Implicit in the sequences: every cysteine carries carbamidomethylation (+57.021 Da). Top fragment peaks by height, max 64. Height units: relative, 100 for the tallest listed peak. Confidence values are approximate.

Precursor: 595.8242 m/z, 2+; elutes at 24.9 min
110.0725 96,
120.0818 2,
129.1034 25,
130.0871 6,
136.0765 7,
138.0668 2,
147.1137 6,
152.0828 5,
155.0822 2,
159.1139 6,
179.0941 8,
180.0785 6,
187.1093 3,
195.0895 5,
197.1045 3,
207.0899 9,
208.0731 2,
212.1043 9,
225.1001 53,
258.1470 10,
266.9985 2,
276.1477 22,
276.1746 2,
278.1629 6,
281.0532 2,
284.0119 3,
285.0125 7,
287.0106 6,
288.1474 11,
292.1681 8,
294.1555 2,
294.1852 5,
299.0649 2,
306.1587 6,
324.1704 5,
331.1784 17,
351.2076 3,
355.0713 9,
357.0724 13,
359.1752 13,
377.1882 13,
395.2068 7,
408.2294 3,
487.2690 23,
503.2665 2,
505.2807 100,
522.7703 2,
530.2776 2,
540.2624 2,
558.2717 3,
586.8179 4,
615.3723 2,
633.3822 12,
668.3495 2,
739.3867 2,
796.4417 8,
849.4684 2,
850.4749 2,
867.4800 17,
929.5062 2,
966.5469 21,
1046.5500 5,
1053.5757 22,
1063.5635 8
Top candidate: HSVAYKPGGFK (confidence 99%)
PTMs: none; Chemical formula: C56H83N15O14; Calculated monoisotopic mass: 1189.6244 Da; Precursor error: +7.9 ppm; Matched intensity: 72%; Precursor neutral mass: 1189.634 Da; Residues whose order the peaks leave open: none
Peak annotations: H immonium (110.0725) | F immonium (120.0818) | y1-H2O (129.1034) | y1-NH3 (130.0871) | Y immonium (136.0765) | y1 (147.1137) | internal PG (155.0822) | internal SV-CO (159.1139) | internal SV (187.1093) | a2 (197.1045) | b2-H2O (207.0899) | internal PGG (212.1043) | b2 (225.1001) | internal SVA (258.1470) | y2-H2O (276.1746) | internal YK (292.1681) | y2 (294.1852) | b3-H2O (306.1587) | b3 (324.1704) | y3 (351.2076) | internal PGGF (359.1752) | b4 (395.2068) | y4 (408.2294) | y5 (505.2807) | b10(2+) (522.7703) | a5 (530.2776) | b5-H2O (540.2624) | b5 (558.2717) | precursor-H2O(2+) (586.8179) | y6 (633.3822) | b6-H2O (668.3495) | y7 (796.4417) | y8 (867.4800) | y9 (966.5469) | y10 (1053.5757)

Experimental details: The specimen is from Homo sapiens. Precursor fragmentation: HCD.